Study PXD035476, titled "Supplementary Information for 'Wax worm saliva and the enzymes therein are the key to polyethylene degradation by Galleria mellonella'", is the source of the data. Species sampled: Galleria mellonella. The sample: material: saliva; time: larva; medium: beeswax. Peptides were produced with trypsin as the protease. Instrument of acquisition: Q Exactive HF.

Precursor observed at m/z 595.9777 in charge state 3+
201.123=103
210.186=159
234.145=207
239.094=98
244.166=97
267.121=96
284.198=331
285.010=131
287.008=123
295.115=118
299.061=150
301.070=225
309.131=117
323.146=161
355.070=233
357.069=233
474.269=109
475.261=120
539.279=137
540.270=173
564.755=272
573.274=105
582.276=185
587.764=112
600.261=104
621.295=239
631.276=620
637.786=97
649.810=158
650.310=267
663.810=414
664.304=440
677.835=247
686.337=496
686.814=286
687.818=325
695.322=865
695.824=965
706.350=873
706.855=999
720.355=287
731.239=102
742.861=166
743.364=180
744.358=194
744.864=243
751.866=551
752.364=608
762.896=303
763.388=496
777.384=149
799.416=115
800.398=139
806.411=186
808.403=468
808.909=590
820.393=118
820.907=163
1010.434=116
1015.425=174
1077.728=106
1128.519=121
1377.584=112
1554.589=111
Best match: GLIIPEQGPYYGILSK + a calcium ion in place of two protons (+37.947 Da) (site open), 0.40; or anything else, 0.60
Marked peaks:
| m/z | ion |
|---|---|
| 234.15 | y2 |
| 695.32 | y12(2+) |
| 751.87 | y13(2+) |
| 808.40 | y14(2+) |
| 284.20 | b3 |
| 637.79 | y11-18(2+) |
| 686.81 | y12-17(2+) |
| 742.86 | y13-18(2+) |
| 695.82 | y12(2+)+i |
| 743.36 | y13-18(2+)+i |
| 752.36 | y13(2+)+i |
| 808.91 | y14(2+)+i |